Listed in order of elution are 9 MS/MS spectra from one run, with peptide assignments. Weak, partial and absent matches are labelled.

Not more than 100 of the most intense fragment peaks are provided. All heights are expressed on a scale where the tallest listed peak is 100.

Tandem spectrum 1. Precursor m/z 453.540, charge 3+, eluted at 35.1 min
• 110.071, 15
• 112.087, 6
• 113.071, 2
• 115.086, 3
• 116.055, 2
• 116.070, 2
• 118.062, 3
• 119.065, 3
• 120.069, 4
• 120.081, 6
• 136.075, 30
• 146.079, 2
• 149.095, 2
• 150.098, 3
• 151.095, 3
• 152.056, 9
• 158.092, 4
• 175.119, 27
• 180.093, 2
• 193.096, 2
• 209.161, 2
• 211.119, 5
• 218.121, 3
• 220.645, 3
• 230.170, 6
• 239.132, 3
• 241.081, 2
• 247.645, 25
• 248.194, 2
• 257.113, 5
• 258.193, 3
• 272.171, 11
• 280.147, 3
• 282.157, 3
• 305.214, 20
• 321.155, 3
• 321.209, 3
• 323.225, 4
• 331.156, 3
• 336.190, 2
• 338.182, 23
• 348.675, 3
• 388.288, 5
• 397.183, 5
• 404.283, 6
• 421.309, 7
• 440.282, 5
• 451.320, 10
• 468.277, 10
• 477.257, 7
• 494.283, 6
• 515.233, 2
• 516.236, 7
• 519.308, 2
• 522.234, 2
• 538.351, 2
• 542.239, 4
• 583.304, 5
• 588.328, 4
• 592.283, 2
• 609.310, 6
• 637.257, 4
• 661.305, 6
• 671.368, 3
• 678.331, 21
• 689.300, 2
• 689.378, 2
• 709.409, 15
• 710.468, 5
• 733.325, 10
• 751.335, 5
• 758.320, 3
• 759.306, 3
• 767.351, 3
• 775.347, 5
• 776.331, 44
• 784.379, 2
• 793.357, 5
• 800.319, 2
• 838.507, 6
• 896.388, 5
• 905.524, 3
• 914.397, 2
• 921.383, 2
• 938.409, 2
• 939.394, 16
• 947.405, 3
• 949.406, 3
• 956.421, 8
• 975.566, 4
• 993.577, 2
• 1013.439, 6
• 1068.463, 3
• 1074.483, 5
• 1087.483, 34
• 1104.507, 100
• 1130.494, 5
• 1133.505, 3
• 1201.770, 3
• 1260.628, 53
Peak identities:
175.119	y1
338.182	y2
494.283	y3
247.645	y3(2+)
609.310	y4
468.277	b1
583.304	b2
158.092	y1-NH3
321.155	y2-NH3
477.257	y3-NH3
239.132	y3-NH3(2+)
592.283	y4-NH3
678.331	y5-H3PO4
793.357	y6-H3PO4
397.183	y6-H3PO4(2+)
767.351	b4-H3PO4
440.282	a1
112.087	immonium R-NH3
136.075	immonium Y
305.214	intact tag
Proposed sequence: [+304.2071]-YDS[+79.9663]DRYR (confidence 0.99)

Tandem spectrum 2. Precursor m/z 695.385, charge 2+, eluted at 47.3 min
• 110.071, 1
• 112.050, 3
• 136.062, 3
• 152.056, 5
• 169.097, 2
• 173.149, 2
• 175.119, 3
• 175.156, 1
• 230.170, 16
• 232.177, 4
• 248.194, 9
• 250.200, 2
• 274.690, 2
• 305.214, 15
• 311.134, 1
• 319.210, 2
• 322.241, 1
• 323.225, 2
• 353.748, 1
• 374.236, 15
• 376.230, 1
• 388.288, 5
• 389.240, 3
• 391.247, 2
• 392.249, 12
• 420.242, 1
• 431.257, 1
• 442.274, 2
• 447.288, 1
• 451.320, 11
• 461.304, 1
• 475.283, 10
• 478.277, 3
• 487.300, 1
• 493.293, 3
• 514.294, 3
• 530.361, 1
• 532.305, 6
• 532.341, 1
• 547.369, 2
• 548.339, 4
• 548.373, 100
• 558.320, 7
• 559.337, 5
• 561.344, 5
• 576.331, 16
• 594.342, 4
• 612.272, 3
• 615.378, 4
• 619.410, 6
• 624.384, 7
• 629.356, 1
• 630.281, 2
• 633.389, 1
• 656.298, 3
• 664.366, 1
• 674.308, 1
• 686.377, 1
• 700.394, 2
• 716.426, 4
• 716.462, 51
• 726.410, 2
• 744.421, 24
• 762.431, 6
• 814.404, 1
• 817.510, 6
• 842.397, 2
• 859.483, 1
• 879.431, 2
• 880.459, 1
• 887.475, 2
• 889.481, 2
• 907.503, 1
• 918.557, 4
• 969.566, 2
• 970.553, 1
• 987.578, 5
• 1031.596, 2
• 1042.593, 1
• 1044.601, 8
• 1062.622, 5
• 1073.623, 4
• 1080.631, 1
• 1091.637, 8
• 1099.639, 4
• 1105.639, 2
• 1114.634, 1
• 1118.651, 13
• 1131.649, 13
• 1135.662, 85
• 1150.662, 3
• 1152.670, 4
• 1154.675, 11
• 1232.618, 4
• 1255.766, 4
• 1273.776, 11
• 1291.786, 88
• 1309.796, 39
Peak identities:
451.320	y1
548.373	y2
619.410	y3
716.462	y4
817.510	y5
918.557	y6
674.308	b3
842.397	b5
530.361	y2-H2O
475.283	b2-H3PO4
576.331	b3-H3PO4
656.298	b3-H2O
744.421	b5-H3PO4
814.404	a5
686.377	p-H2O(2+)
305.214	intact tag
Proposed sequence: [+304.2071]-S[+79.9663]TTPAPK[+304.2071] (confidence 0.80); or [+304.2071]-STT[+79.9663]PAPK[+304.2071] (confidence 0.10); or [+304.2071]-ST[+79.9663]TPAPK[+304.2071] (confidence 0.10)
The site of the modification is ambiguous.

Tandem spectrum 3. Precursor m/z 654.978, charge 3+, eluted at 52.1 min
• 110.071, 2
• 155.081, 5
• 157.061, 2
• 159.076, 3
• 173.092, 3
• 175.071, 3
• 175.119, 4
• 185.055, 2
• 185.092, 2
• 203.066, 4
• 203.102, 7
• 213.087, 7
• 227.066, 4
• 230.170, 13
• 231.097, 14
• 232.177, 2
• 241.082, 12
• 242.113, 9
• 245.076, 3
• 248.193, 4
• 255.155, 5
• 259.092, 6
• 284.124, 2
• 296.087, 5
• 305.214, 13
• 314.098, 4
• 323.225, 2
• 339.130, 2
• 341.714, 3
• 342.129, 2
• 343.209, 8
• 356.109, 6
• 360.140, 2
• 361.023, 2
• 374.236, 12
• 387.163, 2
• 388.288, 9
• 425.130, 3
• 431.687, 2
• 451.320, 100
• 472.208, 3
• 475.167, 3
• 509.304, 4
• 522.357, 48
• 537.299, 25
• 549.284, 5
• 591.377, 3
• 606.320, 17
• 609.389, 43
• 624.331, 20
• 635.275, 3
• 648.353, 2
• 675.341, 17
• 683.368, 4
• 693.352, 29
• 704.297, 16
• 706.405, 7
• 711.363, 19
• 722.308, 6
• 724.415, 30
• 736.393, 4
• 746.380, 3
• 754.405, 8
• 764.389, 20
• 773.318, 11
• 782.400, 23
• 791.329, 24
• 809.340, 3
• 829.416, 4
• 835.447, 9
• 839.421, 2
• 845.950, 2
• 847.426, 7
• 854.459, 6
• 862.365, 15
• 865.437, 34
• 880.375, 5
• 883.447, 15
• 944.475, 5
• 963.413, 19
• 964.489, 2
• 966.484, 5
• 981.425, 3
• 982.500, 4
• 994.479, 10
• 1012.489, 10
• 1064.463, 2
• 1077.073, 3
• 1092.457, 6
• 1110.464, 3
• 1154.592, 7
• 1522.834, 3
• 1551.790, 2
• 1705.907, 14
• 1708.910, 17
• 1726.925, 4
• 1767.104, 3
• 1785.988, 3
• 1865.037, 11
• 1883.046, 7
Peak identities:
451.320	y1
522.357	y2
609.389	y3
724.415	y4
982.500	y6
1154.592	y8
472.208	b1
635.275	b2
722.308	b3
809.340	b4
880.375	b5
981.425	b6
1110.464	b7
591.377	y3-H2O
706.405	y4-H2O
835.447	y5-H2O
964.489	y6-H2O
537.299	b2-H3PO4
624.331	b3-H3PO4
704.297	b3-H2O
711.363	b4-H3PO4
791.329	b4-H2O
782.400	b5-H3PO4
862.365	b5-H2O
883.447	b6-H3PO4
963.413	b6-H2O
1012.489	b7-H3PO4
1092.457	b7-H2O
155.081	int. AT-H2O
157.061	int. SS-H2O
159.076	int. SA
173.092	int. AT
175.071	int. SS
185.055	int. DS-H2O
203.066	int. DS
203.102	int. TE-CO
213.087	int. TE-H2O
227.066	int. ED-H2O
231.097	int. TE
241.082	int. EE-H2O
245.076	int. ED
259.092	int. EE
342.129	int. TEE-H2O
360.140	int. TEE
475.167	int. TEED
305.214	intact tag
Proposed sequence: [+304.2071]-S[+79.9663]YSSATEEDSAK[+304.2071] (confidence 0.99)

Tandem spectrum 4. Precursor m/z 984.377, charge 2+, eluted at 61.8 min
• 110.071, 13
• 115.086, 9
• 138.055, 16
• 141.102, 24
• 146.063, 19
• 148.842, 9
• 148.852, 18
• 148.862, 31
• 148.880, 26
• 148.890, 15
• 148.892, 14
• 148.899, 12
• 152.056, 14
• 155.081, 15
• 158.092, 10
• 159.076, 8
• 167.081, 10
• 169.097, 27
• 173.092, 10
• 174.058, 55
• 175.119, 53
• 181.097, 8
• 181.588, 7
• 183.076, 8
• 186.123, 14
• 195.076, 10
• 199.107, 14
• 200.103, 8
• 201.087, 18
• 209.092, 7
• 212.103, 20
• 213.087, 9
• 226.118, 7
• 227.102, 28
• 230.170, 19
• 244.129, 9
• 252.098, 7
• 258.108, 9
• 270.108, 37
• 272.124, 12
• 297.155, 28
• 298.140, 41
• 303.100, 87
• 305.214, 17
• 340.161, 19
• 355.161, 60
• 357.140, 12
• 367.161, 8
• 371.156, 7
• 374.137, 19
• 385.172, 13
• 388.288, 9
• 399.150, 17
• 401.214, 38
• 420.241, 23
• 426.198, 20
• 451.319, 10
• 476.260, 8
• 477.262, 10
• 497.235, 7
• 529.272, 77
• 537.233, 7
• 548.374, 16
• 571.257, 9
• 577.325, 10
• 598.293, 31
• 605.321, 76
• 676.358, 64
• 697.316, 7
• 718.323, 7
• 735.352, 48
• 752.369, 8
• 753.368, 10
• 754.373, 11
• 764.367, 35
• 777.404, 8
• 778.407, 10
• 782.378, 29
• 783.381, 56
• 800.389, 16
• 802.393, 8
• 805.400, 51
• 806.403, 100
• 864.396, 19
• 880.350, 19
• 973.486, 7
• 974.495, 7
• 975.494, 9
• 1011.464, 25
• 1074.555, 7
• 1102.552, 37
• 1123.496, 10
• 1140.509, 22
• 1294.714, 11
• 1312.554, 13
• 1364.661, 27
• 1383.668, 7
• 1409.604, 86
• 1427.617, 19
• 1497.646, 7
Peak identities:
175.119	y1
529.272	y4
174.058	b1
303.100	b2
374.137	b3
158.092	y1-NH3
598.293	y5-H3PO4
735.352	y6-H3PO4
864.396	y7-H3PO4
1011.464	y8-H3PO4
1140.509	y9-H3PO4
1312.554	y11-H3PO4
1409.604	y12-H3PO4
146.063	a1
270.108	int. PGD
355.161	int. PQE
357.140	int. SPGD
385.172	int. EASP
399.150	int. PGDE
110.071	immonium H
Proposed sequence: [+42.0106]-MEASPGDEFEHS[+79.9663]PQER (confidence 0.99)

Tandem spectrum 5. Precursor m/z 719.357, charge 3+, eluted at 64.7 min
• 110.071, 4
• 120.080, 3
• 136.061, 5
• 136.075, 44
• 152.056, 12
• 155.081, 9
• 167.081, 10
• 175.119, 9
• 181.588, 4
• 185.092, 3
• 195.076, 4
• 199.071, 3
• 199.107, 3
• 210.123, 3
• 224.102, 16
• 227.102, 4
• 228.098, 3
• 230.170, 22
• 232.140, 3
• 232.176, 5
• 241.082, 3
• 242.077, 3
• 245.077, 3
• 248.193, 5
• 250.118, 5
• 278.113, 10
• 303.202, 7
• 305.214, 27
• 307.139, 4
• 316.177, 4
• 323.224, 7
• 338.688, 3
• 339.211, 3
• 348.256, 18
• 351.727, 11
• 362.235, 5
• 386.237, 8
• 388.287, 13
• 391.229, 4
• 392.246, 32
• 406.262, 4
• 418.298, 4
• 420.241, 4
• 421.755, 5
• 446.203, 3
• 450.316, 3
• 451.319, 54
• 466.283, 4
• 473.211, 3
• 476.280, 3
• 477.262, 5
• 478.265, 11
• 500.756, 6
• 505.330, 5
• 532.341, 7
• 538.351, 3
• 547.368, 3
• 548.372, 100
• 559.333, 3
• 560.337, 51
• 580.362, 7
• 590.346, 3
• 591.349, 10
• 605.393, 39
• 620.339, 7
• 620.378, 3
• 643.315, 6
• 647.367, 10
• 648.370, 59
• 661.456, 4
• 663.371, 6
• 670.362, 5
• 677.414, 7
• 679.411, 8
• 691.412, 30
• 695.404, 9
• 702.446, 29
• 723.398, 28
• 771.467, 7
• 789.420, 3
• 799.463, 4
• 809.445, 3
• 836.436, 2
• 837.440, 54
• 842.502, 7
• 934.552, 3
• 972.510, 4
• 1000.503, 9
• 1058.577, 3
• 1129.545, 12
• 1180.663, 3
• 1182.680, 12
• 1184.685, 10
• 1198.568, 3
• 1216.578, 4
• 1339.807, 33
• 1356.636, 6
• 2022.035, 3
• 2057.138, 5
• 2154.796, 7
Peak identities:
451.319	y1
548.372	y2
605.393	y3
303.202	y3(2+)
702.446	y4
351.727	y4(2+)
392.246	b1
560.337	b3
723.398	b4
837.440	b5
1000.503	b6
1129.545	b7
1216.578	b8
771.467	y5-H3PO4
386.237	y5-H3PO4(2+)
842.502	y6-H3PO4
421.755	y6-H3PO4(2+)
1058.577	y8-H3PO4
1198.568	b8-H2O
1356.636	b10-H3PO4
532.341	a3
695.404	a4
809.445	a5
972.510	a6
155.081	int. PG
250.118	int. YN-CO
278.113	int. YN
446.203	int. PAYN
136.075	immonium Y
305.214	intact tag
Proposed sequence: [+304.2071]-SPAYNYESAS[+79.9663]PGPK[+304.2071] (confidence 0.99)

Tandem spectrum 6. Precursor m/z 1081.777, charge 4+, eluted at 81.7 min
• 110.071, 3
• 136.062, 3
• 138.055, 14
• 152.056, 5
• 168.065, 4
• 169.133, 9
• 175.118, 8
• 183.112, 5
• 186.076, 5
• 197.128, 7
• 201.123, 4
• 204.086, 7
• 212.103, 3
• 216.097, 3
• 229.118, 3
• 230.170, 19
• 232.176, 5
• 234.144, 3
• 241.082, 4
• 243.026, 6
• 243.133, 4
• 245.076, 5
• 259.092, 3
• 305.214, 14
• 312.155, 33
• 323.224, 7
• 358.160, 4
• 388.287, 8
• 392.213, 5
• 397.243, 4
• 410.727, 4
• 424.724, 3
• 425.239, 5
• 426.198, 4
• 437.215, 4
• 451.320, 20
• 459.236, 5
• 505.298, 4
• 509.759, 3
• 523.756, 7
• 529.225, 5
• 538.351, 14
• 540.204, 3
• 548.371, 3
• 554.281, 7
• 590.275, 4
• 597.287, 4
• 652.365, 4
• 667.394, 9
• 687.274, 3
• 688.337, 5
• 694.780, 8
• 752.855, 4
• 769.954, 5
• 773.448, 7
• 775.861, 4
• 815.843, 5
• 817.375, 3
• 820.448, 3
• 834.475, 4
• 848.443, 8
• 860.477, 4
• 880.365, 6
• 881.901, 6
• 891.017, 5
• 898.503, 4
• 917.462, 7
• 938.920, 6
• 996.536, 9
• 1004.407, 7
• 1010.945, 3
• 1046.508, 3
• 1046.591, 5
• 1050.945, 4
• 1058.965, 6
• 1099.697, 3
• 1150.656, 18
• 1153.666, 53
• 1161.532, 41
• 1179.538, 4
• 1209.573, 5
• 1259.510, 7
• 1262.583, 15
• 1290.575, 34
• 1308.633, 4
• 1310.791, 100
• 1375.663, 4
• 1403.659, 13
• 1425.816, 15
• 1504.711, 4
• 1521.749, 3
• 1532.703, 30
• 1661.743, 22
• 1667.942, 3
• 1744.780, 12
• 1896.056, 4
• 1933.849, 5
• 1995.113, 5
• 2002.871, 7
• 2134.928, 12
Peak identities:
451.320	y1
538.351	y2
667.394	y3
1099.697	y4
1310.791	y6
1425.816	y7
769.954	y8(2+)
1667.942	y9
834.475	y9(2+)
891.017	y10(2+)
1896.056	y11
1995.113	y12
1046.591	y13(2+)
848.443	b4
424.724	b4(2+)
1259.510	b7
694.780	b8(2+)
815.843	b10(2+)
880.365	b11(2+)
917.462	b5-H3PO4
459.236	b5-H3PO4(2+)
1046.508	b6-H3PO4
523.756	b6-H3PO4(2+)
1161.532	b7-H3PO4
1290.575	b8-H3PO4
1403.659	b9-H3PO4
1532.703	b10-H3PO4
1661.743	b11-H3PO4
881.901	b12-H3PO4(2+)
938.920	b13-H3PO4(2+)
1933.849	b14-H3PO4
1010.945	b15-H3PO4(2+)
2134.928	b16-H3PO4
820.448	a4
169.133	int. PV-CO
197.128	int. PV
201.123	int. DI-CO
212.103	int. NP
216.097	int. TN
229.118	int. DI
241.082	int. EE-H2O
243.133	int. EL
245.076	int. ED
259.092	int. EE
312.155	int. PVD
358.160	int. DEL
425.239	int. PVDI
426.198	int. NPVD
554.281	int. PVDIE
773.448	int. PNK[+304.2071]E
860.477	int. PNK[+304.2071]ES
305.214	intact tag
Proposed sequence: [+304.2071]-EREES[+79.9663]EDELEETNGSNPVDIEIDPNK[+304.2071]ESK[+304.2071] (confidence 0.99)

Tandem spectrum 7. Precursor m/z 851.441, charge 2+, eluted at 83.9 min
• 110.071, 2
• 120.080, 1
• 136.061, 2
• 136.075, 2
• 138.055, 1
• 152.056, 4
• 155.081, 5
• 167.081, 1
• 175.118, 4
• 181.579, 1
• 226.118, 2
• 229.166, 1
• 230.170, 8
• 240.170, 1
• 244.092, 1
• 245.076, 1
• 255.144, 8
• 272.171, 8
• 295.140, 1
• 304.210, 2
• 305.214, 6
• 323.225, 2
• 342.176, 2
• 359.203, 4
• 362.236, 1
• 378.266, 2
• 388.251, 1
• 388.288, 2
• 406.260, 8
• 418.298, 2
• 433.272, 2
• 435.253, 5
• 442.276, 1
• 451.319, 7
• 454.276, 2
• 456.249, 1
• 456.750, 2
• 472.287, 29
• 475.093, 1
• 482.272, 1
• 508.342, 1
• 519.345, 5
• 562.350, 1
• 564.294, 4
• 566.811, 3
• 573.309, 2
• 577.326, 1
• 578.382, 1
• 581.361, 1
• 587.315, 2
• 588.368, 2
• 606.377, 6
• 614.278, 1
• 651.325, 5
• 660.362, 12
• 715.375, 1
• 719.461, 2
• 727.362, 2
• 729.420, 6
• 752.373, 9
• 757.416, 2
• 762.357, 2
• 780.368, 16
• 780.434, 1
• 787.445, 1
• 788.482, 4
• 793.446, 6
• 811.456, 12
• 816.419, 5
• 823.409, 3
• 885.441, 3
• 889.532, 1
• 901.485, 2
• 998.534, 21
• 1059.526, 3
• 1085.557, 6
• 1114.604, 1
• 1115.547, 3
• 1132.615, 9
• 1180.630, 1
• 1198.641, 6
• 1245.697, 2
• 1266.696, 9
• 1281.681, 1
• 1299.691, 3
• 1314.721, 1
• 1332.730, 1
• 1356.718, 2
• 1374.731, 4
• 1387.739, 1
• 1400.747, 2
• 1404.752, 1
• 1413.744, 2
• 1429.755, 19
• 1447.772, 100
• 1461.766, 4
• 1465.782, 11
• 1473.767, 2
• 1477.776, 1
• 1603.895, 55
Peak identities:
175.118	y1
272.171	y2
359.203	y3
472.287	y4
587.315	y5
715.375	y6
816.419	y7
406.260	b1
519.345	b2
606.377	b3
719.461	b4
255.144	y2-NH3
342.176	y3-NH3
454.276	y4-H2O
885.441	y8-H3PO4
1085.557	y10-H3PO4
1198.641	y11-H3PO4
588.368	b3-H2O
788.482	b5-H3PO4
889.532	b6-H3PO4
1132.615	b8-H3PO4
1245.697	b9-H3PO4
1332.730	b10-H3PO4
378.266	a1
578.382	a3
305.214	intact tag
Proposed sequence: [+304.2071]-TLSIS[+79.9663]TQDLSPR (confidence 0.98)

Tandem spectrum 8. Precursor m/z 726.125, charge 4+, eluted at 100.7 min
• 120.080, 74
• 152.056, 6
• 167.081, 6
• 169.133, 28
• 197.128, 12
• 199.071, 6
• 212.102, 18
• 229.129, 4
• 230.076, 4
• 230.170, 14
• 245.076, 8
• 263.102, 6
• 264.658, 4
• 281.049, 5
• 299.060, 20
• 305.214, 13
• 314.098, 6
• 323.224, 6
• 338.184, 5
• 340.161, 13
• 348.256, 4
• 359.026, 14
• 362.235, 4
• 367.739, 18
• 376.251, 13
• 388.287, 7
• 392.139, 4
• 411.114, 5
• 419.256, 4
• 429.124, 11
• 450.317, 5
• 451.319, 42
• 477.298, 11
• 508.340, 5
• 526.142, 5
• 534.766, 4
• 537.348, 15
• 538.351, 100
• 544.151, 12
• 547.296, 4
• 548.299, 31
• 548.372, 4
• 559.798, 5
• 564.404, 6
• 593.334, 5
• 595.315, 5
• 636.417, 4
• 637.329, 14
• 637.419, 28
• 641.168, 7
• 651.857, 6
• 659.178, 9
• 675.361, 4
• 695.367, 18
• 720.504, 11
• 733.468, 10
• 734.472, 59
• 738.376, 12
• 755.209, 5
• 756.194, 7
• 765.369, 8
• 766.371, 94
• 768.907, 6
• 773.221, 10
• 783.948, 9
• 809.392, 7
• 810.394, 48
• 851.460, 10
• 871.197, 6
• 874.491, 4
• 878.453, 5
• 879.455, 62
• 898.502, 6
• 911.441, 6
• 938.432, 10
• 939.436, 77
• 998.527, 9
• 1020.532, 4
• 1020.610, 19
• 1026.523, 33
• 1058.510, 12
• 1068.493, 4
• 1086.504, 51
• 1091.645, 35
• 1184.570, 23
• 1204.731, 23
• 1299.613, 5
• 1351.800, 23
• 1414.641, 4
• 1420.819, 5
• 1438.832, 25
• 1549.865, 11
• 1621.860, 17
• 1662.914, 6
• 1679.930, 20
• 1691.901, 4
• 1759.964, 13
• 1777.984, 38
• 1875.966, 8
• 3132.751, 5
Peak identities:
451.319	y1
720.504	y3
559.798	y7(2+)
595.315	y8(2+)
651.857	y9(2+)
768.907	y11(2+)
1875.966	y14
376.251	b1
477.298	b2
637.329	b3
766.371	b4
879.455	b5
1026.523	b6
1020.610	y7-H3PO4
1091.645	y8-H3PO4
1204.731	y9-H3PO4
1351.800	y10-H3PO4
1438.832	y11-H3PO4
783.948	y12-H3PO4(2+)
1777.984	y14-H3PO4
348.256	a1
738.376	a4
851.460	a5
998.527	a6
340.161	int. PNQ
120.080	immonium F
305.214	intact tag
Proposed sequence: [+304.2071]-ATC[+57.0215]ELFPNQSFLAS[+79.9663]GSSIRK[+304.2071] (confidence 0.45); or [+304.2071]-ATC[+57.0215]ELFPNQSFLASGS[+79.9663]SIRK[+304.2071] (confidence 0.35); or [+304.2071]-ATC[+57.0215]ELFPNQSFLASGSS[+79.9663]IRK[+304.2071] (confidence 0.20)
The site of the modification is ambiguous.

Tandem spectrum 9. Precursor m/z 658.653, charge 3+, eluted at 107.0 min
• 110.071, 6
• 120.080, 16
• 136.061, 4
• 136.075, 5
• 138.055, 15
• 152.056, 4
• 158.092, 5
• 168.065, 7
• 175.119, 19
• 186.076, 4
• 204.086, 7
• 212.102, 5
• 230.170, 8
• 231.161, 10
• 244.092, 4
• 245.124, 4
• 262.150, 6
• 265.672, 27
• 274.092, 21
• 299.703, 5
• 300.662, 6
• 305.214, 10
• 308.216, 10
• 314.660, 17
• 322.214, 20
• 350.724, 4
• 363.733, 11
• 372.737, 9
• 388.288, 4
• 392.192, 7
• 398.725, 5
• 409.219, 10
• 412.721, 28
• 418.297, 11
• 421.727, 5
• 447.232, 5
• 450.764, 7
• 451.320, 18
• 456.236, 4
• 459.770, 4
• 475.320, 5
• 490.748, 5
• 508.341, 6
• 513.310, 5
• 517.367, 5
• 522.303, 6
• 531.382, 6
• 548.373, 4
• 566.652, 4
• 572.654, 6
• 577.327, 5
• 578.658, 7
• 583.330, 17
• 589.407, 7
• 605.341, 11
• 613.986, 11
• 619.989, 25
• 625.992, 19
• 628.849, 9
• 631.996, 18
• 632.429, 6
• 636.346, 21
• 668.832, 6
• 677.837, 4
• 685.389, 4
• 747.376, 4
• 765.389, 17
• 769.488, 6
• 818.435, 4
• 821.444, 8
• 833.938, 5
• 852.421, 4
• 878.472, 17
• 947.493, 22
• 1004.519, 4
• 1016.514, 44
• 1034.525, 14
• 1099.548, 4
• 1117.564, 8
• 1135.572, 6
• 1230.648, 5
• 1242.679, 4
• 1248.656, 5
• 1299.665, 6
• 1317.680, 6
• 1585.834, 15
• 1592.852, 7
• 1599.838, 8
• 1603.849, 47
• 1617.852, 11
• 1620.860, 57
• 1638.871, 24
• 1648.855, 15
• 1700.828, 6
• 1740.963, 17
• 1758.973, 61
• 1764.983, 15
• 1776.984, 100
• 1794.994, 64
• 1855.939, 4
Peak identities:
175.119	y1
262.150	y2
409.219	y3
522.303	y4
636.346	y5
765.389	y6
878.472	y7
231.161	b1(2+)
314.660	b2(2+)
421.727	b4(2+)
158.092	y1-NH3
245.124	y2-NH3
392.192	y3-NH3
747.376	y6-H2O
947.493	y8-H3PO4
1034.525	y9-H3PO4
1135.572	y10-H3PO4
1248.656	y11-H3PO4
265.672	b2-H3PO4(2+)
322.214	b3-H3PO4(2+)
372.737	b4-H3PO4(2+)
412.721	b4-H2O(2+)
456.236	b5-H2O(2+)
677.837	b9-H3PO4(2+)
625.992	p-H3PO4(3+)
120.080	immonium F
305.214	intact tag
Proposed sequence: [+304.2071]-RS[+79.9663]LTSS[+79.9663]LENIFSR (confidence 0.60); or [+304.2071]-RS[+79.9663]LTS[+79.9663]SLENIFSR (confidence 0.40)
The site of the modification is ambiguous.

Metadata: Source species: Mus musculus. Digestion was done with trypsin. Source instrument: Orbitrap Fusion Lumos.